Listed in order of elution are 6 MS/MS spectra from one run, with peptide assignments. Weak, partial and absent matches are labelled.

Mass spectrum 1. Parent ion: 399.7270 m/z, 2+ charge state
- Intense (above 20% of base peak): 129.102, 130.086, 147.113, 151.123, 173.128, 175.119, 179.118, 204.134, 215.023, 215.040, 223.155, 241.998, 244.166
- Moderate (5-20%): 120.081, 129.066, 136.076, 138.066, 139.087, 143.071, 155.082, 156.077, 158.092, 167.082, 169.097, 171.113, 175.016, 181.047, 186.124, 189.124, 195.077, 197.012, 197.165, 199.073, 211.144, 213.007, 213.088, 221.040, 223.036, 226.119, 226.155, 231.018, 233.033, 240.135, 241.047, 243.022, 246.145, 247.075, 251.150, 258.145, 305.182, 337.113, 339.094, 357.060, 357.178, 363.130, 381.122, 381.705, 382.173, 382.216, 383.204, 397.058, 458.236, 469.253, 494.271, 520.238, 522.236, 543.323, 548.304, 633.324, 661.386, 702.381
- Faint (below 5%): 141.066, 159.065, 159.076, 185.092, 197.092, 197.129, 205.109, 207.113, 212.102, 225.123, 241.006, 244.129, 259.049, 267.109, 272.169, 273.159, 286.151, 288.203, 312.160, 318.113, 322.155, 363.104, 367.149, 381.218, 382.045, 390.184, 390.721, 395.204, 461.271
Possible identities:
1. HISGVTGK (confidence 0.99)
Intensity explained: 30%
Termini: one end was not made by the enzyme
Peak assignments: 129.10 y1-18; 130.09 y1-17; 147.11 y1; 186.12 y2-18; 204.13 y2; 223.16 a2; 251.15 b2; 305.18 y3; 390.72 precursor-18^2+; 395.20 b4; 461.27 y5; 494.27 b5; 548.30 y6; 661.39 y7

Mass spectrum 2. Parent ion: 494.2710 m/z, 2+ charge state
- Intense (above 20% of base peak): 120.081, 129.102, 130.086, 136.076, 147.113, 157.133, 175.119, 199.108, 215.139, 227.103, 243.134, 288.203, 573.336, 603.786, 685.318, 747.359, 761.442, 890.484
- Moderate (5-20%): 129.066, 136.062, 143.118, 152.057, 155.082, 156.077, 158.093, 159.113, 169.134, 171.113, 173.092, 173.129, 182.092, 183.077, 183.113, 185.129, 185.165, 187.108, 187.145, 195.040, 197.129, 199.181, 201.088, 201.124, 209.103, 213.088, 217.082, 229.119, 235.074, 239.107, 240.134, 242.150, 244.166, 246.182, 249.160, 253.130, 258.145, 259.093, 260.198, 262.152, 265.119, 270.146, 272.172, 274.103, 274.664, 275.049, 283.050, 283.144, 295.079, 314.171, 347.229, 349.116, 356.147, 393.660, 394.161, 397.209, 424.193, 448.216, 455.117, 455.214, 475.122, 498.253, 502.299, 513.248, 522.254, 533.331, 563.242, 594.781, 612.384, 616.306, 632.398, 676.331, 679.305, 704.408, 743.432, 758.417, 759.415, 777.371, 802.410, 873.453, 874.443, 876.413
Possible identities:
1. PEEVSVTVK (confidence 0.99)
Intensity explained: 30%
Termini: one end was not made by the enzyme
Peak assignments: 129.10 y1-18; 130.09 y1-17; 147.11 y1; 199.11 a2; 215.14 y4-17^2+; 227.10 b2; 246.18 y2; 347.23 y3; 356.15 b3; 455.21 b4; 533.33 y5; 632.40 y6; 743.43 y7-18; 761.44 y7; 873.45 y8-17; 890.48 y8

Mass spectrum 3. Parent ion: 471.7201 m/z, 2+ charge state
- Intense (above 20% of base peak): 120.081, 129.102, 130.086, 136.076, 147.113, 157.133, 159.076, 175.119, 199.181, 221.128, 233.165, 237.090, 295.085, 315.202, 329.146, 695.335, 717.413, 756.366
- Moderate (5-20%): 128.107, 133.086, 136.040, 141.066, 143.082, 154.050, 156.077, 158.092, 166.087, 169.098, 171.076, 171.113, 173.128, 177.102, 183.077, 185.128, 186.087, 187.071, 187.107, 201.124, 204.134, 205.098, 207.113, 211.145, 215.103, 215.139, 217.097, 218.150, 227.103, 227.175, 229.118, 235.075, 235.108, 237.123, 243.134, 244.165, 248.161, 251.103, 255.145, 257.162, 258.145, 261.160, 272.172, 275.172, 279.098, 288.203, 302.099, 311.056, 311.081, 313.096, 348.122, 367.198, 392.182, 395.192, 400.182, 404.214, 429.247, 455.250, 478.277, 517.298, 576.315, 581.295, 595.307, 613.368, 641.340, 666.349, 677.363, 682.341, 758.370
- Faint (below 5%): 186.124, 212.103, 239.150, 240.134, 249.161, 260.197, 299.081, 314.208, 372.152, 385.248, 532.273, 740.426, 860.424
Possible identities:
1. DADYW[Trp->Kynurenin]LR (confidence 0.75)
Peak assignments: 136.08 imm. Y; 158.09 y1-17; 159.08 a2; 175.12 y1; 187.07 b2; 288.20 y2; 302.10 b3; 478.28 y3; 641.34 y4; 756.37 y5

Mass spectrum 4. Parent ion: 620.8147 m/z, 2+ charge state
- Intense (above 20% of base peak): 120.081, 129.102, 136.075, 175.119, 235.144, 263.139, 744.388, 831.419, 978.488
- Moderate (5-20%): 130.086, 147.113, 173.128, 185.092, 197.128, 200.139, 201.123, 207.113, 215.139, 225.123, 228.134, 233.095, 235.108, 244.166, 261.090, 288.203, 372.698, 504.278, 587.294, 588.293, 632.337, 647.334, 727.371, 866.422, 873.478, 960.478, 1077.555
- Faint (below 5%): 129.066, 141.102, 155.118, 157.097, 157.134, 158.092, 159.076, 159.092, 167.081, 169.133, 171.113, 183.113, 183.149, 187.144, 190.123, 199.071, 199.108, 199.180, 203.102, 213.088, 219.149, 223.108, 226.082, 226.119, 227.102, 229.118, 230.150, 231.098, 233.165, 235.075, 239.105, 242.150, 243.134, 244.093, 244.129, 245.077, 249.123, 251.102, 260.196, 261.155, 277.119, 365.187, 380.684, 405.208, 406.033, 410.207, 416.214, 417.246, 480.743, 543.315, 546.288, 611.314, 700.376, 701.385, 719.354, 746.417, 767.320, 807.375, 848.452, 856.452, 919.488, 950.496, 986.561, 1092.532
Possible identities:
1. YVFSPTEELR (confidence 0.99)
Intensity explained: 67%
Termini: one end was not made by the enzyme
Peak assignments: 120.08 imm. F; 136.08 imm. Y; 157.10 int. SP-28; 158.09 y1-17; 167.08 int. SP-18; 171.11 int. PT-28; 175.12 y1; 185.09 int. SP; 199.11 int. PT; 203.10 int. TE-28; 207.11 int. FS-28; 213.09 int. TE-18; 215.14 int. EL-28; 225.12 int. EL-18; 231.10 int. TE; 235.11 int. FS; 235.14 a2; 243.13 int. EL; 263.14 b2; 288.20 y2; 372.70 y6^2+; 410.21 b3; 416.21 y7^2+; 417.25 y3; 480.74 y8-18^2+; 546.29 y4; 647.33 y5; 744.39 y6; 831.42 y7; 960.48 y8-18; 978.49 y8; 1077.56 y9

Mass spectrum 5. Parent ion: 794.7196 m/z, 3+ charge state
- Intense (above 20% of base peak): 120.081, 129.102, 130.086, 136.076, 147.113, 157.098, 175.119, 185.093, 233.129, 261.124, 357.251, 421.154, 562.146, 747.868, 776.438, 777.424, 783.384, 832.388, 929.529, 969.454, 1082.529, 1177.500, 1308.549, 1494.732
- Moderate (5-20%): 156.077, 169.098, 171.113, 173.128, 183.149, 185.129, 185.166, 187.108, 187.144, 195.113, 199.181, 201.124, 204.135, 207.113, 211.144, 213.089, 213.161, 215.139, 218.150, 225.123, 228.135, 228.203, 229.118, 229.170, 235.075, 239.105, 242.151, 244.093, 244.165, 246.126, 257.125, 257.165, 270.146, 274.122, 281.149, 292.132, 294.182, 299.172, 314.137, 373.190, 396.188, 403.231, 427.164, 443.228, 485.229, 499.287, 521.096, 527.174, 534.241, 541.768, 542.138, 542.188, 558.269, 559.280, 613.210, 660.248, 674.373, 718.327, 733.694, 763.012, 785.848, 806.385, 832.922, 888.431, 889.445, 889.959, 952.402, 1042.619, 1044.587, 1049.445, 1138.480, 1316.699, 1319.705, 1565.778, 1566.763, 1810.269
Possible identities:
1. PSPYC[Carbamidomethyl]IVAPDTVIHC[Carbamidomethyl]EGEPIK (confidence 0.99)
Intensity explained: 36%
Termini: one end was not made by the enzyme
Peak assignments: 129.10 y1-18; 130.09 y1-17; 136.08 imm. Y; 147.11 y1; 157.10 a2; 185.09 b2; 314.14 int. PDT; 357.25 y3; 373.19 int. C[Carbamidomethyl]IV; 421.15 int. PYC[Carbamidomethyl]; 485.23 y8^2+; 534.24 int. PYC[Carbamidomethyl]I; 541.77 y9^2+; 718.33 b6; 747.87 y13^2+; 783.38 y14^2+; 832.39 y7; 832.92 y15^2+; 888.43 b8; 969.45 y8; 1082.53 y9; 1494.73 y13; 1565.78 y14

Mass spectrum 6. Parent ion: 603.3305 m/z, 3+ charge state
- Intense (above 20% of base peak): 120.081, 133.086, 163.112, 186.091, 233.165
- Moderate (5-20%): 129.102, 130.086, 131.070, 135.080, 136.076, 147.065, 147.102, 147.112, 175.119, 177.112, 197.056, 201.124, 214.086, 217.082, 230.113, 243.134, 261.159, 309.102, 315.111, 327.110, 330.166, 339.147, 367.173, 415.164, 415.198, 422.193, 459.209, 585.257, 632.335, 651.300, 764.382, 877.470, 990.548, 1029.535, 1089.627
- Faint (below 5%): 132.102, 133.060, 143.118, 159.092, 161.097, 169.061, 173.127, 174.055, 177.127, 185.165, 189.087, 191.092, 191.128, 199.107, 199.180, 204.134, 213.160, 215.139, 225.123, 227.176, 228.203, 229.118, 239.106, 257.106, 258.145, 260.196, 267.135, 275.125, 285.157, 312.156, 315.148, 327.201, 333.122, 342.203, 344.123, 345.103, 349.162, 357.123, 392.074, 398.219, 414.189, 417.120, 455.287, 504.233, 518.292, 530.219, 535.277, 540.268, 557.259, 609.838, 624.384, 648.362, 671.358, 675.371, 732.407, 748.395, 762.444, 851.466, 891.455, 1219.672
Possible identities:
1. FLSELEVLLLFHHPN (confidence 0.99)
Intensity explained: 33%
Termini: one end was not made by the enzyme
Peak assignments: 120.08 imm. F; 133.06 y1; 230.11 y2; 233.17 a2; 261.16 b2; 312.16 int. LSE-18; 330.17 int. LSE; 342.20 int. LEV; 349.16 y3-18; 367.17 y3; 398.22 int. LFH; 422.19 int. FHH; 455.29 int. LEVL; 459.21 int. SELE; 504.23 y4; 535.28 int. LFHH; 609.84 y10^2+; 651.30 y5; 764.38 y6; 877.47 y7; 990.55 y8; 1089.63 y9

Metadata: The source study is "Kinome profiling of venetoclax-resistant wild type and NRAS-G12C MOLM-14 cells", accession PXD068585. Organism(s): Homo sapiens. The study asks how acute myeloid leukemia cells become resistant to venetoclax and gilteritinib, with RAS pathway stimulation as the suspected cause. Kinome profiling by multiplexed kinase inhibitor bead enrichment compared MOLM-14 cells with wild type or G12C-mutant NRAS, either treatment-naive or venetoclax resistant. Sample conditions: strain: MOLM-14; material: cells; genotype: NRAS G12C; extract: multiplexed kinase inhibitor bead enrichment. Protease for the digest: trypsin. Precursors were fragmented using HCD; instrument: Q Exactive HF.